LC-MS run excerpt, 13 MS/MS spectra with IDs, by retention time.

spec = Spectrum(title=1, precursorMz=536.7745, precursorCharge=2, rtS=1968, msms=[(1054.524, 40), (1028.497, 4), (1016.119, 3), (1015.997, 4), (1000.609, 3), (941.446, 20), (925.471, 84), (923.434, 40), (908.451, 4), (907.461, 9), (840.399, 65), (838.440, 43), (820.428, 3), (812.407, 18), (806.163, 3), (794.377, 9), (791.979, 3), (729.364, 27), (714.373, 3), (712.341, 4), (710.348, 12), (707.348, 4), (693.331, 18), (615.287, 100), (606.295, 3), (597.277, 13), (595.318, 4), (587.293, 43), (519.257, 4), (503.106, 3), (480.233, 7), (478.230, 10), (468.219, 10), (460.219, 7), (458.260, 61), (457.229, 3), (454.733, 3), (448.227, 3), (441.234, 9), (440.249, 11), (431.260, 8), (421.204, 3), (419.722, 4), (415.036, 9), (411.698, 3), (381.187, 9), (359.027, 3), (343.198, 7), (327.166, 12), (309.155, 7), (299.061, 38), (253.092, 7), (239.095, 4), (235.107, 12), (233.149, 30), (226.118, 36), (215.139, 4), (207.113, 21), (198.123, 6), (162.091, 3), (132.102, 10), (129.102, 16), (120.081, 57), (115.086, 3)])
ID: FSKDHPQTL
Estimated confidence: 99%
What each peak is:
m/z 120.081: imm. F
m/z 132.102: y1
m/z 198.123: internal PQ-CO
m/z 207.113: a2
m/z 215.139: y2-H2O
m/z 226.118: internal PQ
m/z 233.149: y2
m/z 235.107: b2
m/z 253.092: internal DH
m/z 309.155: internal PQT-H2O
m/z 327.166: internal PQT
m/z 343.198: y3-H2O
m/z 381.187: internal KDH
m/z 411.698: b7-H2O²⁺
m/z 419.722: y7²⁺
m/z 440.249: y4-H2O
m/z 441.234: y4-NH3
m/z 458.260: y4
m/z 460.219: b4-H2O
m/z 468.219: internal SKDH
m/z 478.230: b4
m/z 587.293: a5
m/z 595.318: y5
m/z 597.277: b5-H2O
m/z 615.287: b5
m/z 710.348: y6
m/z 712.341: b6
m/z 812.407: a7
m/z 820.428: y7-H2O
m/z 838.440: y7
m/z 840.399: b7
m/z 907.461: y8-H2O
m/z 908.451: y8-NH3
m/z 923.434: b8-H2O
m/z 925.471: y8
m/z 941.446: b8

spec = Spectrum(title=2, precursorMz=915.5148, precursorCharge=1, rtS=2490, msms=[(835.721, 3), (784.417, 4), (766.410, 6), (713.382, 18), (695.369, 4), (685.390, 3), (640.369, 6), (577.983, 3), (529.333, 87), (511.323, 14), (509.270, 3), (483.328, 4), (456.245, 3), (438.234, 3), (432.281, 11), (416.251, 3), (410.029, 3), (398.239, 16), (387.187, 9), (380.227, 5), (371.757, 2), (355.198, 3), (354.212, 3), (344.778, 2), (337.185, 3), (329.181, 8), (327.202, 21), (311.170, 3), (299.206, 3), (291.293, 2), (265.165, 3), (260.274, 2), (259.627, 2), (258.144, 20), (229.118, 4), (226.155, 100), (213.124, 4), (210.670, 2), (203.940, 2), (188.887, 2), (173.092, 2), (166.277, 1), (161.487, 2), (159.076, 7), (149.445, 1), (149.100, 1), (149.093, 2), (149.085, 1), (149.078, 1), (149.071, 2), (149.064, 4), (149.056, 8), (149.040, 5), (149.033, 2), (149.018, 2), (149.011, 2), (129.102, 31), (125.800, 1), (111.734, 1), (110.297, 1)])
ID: SAVEPKTAL
Estimated confidence: 99%
What each peak is:
m/z 159.076: b2
m/z 258.144: b3
m/z 327.202: internal PKT
m/z 337.185: internal EPK-H2O
m/z 355.198: internal EPK
m/z 387.187: b4
m/z 398.239: internal PKTA
m/z 432.281: y4
m/z 456.245: internal EPKT
m/z 511.323: y5-H2O
m/z 529.333: y5
m/z 640.369: y6-H2O
m/z 685.390: a7
m/z 695.369: b7-H2O
m/z 713.382: b7
m/z 766.410: b8-H2O
m/z 784.417: b8

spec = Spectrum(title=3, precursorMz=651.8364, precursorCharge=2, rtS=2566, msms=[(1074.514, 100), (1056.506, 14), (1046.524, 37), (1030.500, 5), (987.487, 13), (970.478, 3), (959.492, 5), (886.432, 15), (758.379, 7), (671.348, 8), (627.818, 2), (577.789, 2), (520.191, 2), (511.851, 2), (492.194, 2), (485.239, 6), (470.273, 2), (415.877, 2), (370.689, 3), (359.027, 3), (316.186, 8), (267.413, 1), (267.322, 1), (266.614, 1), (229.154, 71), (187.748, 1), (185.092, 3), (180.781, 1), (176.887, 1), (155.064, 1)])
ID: RAIESNSQTSPL
Estimated confidence: 99%
What each peak is:
m/z 185.092: internal SP
m/z 229.154: y2
m/z 316.186: y3
m/z 370.689: b7-H2O²⁺
m/z 470.273: b4
m/z 485.239: b9-H2O²⁺
m/z 671.348: b6
m/z 758.379: b7
m/z 886.432: b8
m/z 959.492: a9
m/z 987.487: b9
m/z 1046.524: a10
m/z 1056.506: b10-H2O
m/z 1074.514: b10

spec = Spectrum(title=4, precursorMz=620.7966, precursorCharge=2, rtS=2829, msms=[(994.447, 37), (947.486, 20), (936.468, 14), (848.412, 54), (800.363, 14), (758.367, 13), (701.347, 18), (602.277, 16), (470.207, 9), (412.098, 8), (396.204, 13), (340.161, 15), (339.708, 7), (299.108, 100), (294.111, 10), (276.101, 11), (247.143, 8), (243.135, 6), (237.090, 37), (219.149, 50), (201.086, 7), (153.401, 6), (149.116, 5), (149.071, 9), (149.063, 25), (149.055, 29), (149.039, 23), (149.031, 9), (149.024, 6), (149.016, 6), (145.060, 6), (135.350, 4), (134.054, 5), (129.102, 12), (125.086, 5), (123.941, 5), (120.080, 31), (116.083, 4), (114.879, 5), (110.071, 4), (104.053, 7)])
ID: FVKEQSEVGSM
Estimated confidence: 90%
What each peak is:
m/z 104.053: imm. M
m/z 120.080: imm. F
m/z 219.149: a2
m/z 237.090: y2
m/z 247.143: b2
m/z 276.101: y3-H2O
m/z 294.111: y3
m/z 848.412: b7
m/z 947.486: b8
m/z 994.447: y9

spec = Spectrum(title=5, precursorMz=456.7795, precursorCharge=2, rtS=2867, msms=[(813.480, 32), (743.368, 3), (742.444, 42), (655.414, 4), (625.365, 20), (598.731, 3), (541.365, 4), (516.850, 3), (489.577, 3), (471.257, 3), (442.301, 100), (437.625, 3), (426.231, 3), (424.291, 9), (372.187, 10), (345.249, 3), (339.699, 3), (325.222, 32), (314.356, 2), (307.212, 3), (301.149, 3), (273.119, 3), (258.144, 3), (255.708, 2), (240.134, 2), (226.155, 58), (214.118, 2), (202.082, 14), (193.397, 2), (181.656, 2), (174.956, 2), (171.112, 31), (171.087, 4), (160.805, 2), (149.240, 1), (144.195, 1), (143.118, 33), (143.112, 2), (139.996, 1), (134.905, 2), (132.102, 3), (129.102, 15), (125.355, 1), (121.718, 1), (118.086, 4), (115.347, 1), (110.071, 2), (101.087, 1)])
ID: VASNVPKVV
Estimated confidence: 99%
What each peak is:
m/z 118.086: y1
m/z 143.118: a2
m/z 171.112: b2
m/z 202.082: internal SN
m/z 214.118: internal NV
m/z 226.155: internal PK
m/z 240.134: b3-H2O
m/z 258.144: b3
m/z 273.119: internal ASN
m/z 301.149: internal SNV
m/z 325.222: internal VPK
m/z 339.699: b7-H2O²⁺
m/z 345.249: y3
m/z 372.187: b4
m/z 424.291: y4-H2O
m/z 442.301: y4
m/z 471.257: b5
m/z 541.365: y5
m/z 655.414: y6
m/z 742.444: y7
m/z 813.480: y8

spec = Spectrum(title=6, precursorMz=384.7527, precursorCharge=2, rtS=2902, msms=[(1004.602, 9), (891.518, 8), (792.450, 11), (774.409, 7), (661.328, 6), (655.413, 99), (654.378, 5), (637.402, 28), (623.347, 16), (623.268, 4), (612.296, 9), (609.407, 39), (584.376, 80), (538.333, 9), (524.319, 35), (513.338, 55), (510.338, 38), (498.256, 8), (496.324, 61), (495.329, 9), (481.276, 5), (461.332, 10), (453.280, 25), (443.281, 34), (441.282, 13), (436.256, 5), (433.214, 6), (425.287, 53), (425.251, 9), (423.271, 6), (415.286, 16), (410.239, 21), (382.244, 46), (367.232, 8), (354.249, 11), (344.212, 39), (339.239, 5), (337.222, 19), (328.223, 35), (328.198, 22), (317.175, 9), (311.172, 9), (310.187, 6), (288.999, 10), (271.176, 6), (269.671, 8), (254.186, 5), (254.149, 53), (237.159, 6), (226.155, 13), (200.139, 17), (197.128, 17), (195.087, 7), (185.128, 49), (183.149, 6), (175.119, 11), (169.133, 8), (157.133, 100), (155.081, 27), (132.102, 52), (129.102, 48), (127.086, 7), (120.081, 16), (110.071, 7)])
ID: LAAKGPVL
Estimated confidence: 99%
What each peak is:
m/z 132.102: y1
m/z 157.133: a2
m/z 185.128: b2
m/z 254.149: internal GPV
m/z 269.671: b6²⁺
m/z 271.176: internal AAK
m/z 328.198: internal AAKG
m/z 328.223: y3
m/z 367.232: b4-NH3
m/z 382.244: internal KGPV
m/z 423.271: b5-H2O
m/z 441.282: b5
m/z 510.338: a6
m/z 513.338: y5
m/z 538.333: b6
m/z 584.376: y6
m/z 609.407: a7
m/z 637.402: b7
m/z 655.413: y7

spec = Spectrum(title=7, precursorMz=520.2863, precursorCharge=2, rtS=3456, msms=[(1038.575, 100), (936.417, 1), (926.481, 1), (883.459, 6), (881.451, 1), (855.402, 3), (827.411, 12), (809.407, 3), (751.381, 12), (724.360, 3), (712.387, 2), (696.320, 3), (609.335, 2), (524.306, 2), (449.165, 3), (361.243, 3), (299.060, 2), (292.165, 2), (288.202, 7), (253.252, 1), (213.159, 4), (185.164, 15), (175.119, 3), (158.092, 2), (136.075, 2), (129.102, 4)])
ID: LVDTSYKTL
Estimated confidence: 99%
What each peak is:
m/z 136.075: imm. Y
m/z 185.164: a2
m/z 213.159: b2
m/z 361.243: y3
m/z 524.306: y4
m/z 712.387: y6
m/z 809.407: y7-H2O
m/z 827.411: y7
m/z 926.481: y8

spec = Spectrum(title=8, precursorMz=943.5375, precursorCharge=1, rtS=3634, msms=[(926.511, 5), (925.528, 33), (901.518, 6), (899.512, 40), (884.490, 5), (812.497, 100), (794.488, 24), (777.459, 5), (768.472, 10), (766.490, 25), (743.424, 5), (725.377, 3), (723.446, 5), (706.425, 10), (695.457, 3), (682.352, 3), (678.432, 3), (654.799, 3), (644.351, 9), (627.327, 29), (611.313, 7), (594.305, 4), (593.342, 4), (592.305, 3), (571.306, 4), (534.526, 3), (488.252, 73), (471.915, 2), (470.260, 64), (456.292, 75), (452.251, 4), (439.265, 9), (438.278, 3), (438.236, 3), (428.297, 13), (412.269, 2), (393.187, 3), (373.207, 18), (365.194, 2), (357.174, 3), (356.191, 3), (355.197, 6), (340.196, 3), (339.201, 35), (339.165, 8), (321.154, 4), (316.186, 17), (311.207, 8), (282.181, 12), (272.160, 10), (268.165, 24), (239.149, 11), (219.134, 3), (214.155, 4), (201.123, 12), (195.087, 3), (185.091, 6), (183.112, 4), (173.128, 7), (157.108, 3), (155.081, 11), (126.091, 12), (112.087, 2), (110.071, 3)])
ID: VTVRPGLAM
Estimated confidence: 99%
What each peak is:
m/z 112.087: imm. R-NH3
m/z 173.128: a2
m/z 201.123: b2
m/z 268.165: internal PGL
m/z 339.201: internal PGLA
m/z 428.297: a4
m/z 438.278: b4-H2O
m/z 439.265: b4-NH3
m/z 456.292: b4
m/z 488.252: y5
m/z 593.342: b6-NH3
m/z 627.327: y6-NH3
m/z 644.351: y6
m/z 695.457: a7
m/z 706.425: b7-NH3
m/z 723.446: b7
m/z 743.424: y7
m/z 766.490: a8
m/z 777.459: b8-NH3
m/z 794.488: b8
m/z 925.528: parent-H2O
m/z 926.511: parent-NH3

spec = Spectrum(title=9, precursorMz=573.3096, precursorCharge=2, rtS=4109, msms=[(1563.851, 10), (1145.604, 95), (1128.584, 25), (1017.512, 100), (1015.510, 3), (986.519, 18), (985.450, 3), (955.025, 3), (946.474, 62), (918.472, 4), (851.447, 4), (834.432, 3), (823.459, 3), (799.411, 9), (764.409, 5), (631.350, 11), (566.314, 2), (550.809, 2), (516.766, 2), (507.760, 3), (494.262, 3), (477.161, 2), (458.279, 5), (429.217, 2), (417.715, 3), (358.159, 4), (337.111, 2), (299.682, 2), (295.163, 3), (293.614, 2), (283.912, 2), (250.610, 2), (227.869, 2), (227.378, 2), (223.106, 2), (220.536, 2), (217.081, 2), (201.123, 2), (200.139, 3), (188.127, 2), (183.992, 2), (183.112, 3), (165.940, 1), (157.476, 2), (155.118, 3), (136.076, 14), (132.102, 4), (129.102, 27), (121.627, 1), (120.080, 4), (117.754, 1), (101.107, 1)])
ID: KAFNRFSYL
Estimated confidence: 99%
What each peak is:
m/z 101.107: a1
m/z 120.080: imm. F
m/z 132.102: y1
m/z 136.076: imm. Y
m/z 183.112: b2-NH3
m/z 200.139: b2
m/z 295.163: y2
m/z 417.715: b7-NH3²⁺
m/z 507.760: b8²⁺
m/z 764.409: b6
m/z 799.411: y6
m/z 823.459: a7
m/z 834.432: b7-NH3
m/z 851.447: b7
m/z 946.474: y7
m/z 1017.512: y8
m/z 1145.604: parent

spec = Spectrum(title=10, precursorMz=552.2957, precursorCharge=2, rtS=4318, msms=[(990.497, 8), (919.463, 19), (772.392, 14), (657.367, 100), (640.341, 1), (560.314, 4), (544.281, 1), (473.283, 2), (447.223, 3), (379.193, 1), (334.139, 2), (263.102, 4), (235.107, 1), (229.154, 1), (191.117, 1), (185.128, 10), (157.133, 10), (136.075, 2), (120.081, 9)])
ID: LAFDPSGQRL
Estimated confidence: 99%
What each peak is:
m/z 120.081: imm. F
m/z 157.133: a2
m/z 185.128: b2
m/z 235.107: internal FD-CO
m/z 263.102: internal FD
m/z 334.139: internal AFD
m/z 447.223: b4
m/z 473.283: y4
m/z 544.281: b5
m/z 560.314: y5
m/z 640.341: y6-NH3
m/z 657.367: y6
m/z 772.392: y7
m/z 919.463: y8
m/z 990.497: y9

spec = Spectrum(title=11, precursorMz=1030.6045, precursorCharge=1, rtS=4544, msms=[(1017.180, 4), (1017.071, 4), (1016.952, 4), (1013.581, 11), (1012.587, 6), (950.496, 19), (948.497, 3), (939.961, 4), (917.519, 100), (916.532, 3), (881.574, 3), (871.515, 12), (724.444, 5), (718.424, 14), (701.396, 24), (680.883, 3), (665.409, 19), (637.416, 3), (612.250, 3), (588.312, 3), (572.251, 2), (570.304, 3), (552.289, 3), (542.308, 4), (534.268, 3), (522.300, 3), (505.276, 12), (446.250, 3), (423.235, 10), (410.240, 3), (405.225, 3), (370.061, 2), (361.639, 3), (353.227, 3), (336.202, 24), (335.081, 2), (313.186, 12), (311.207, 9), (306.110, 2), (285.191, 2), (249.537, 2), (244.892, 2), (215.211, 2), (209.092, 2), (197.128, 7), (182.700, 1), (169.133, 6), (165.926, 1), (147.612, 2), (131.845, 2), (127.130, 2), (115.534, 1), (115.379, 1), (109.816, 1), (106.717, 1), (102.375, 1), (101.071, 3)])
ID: IAQPVRSFL
Estimated confidence: 99%
What each peak is:
m/z 101.071: imm. Q
m/z 169.133: internal PV-CO
m/z 197.128: internal PV
m/z 285.191: a3
m/z 313.186: b3
m/z 353.227: internal PVR
m/z 410.240: b4
m/z 505.276: y4-NH3
m/z 522.300: y4
m/z 637.416: a6
m/z 665.409: b6
m/z 701.396: y6-NH3
m/z 718.424: y6
m/z 917.519: y8
m/z 1012.587: parent-H2O
m/z 1013.581: parent-NH3

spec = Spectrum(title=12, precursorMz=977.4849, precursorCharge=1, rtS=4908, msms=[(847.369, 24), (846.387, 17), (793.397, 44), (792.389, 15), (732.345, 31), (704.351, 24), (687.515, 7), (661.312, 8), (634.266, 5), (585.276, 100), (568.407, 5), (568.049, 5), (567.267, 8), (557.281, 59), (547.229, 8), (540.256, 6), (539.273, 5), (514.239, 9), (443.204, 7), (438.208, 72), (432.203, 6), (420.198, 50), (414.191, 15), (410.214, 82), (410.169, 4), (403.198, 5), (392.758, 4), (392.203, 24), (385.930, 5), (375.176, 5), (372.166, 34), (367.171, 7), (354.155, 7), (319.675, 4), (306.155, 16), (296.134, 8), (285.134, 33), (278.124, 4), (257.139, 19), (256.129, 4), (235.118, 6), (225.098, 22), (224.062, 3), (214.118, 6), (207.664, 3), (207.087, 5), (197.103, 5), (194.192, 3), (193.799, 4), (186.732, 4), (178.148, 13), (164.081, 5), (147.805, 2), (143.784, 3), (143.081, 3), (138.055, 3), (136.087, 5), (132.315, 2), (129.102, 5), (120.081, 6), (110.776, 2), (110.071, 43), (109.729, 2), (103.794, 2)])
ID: AAASHFFNL
Estimated confidence: 98%
What each peak is:
m/z 110.071: imm. H
m/z 120.081: imm. F
m/z 143.081: b2
m/z 214.118: b3
m/z 278.124: internal ASH-H2O
m/z 296.134: internal ASH
m/z 354.155: internal SHF-H2O
m/z 367.171: internal AASH
m/z 372.166: internal SHF
m/z 410.214: a5
m/z 420.198: b5-H2O
m/z 432.203: internal HFF
m/z 438.208: b5
m/z 443.204: internal ASHF
m/z 557.281: a6
m/z 567.267: b6-H2O
m/z 585.276: b6
m/z 704.351: a7
m/z 732.345: b7
m/z 846.387: b8

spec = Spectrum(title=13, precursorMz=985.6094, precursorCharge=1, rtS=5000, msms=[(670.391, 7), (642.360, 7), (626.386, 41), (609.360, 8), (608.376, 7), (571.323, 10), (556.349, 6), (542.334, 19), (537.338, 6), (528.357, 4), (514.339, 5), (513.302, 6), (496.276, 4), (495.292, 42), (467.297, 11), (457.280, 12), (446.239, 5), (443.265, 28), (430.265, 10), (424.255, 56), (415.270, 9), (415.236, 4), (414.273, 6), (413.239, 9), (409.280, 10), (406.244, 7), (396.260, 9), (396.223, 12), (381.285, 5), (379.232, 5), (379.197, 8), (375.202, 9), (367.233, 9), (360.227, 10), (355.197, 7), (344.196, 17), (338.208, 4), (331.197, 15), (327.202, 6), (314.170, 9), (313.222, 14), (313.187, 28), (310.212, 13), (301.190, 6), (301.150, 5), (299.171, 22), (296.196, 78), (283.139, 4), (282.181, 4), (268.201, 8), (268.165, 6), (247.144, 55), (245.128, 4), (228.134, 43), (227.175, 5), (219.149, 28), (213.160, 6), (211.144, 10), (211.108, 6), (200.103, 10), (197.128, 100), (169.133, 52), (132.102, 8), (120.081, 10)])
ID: FVIPVVQAL
Estimated confidence: 99%
What each peak is:
m/z 120.081: imm. F
m/z 132.102: y1
m/z 219.149: a2
m/z 247.144: b2
m/z 296.196: internal PVV
m/z 299.171: internal VQA
m/z 310.212: internal VIP
m/z 313.187: y3-H2O
m/z 327.202: internal VVQ
m/z 331.197: y3
m/z 360.227: b3
m/z 409.280: internal VIPV
m/z 413.239: y4-NH3
m/z 424.255: internal PVVQ
m/z 430.265: y4
m/z 457.280: b4
m/z 495.292: internal PVVQA
m/z 528.357: a5
m/z 556.349: b5
m/z 609.360: y6-NH3
m/z 626.386: y6

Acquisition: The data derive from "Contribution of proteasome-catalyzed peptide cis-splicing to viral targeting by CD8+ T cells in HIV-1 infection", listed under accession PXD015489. This one is from Homo sapiens. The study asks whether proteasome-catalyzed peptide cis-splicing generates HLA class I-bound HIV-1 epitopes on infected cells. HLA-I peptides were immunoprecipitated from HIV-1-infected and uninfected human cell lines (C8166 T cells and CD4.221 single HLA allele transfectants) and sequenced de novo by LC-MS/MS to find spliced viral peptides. The sample: strain: CD4.221 HLA-C*03:03 transfectant; material: B cell line cells; treatment: HIV-1 NL4-3 infection; extract: HLA class I-bound peptides (W6/32 immunoprecipitation). Undigested sample; no protease applied. What were the spectra measured on? Orbitrap Fusion Lumos.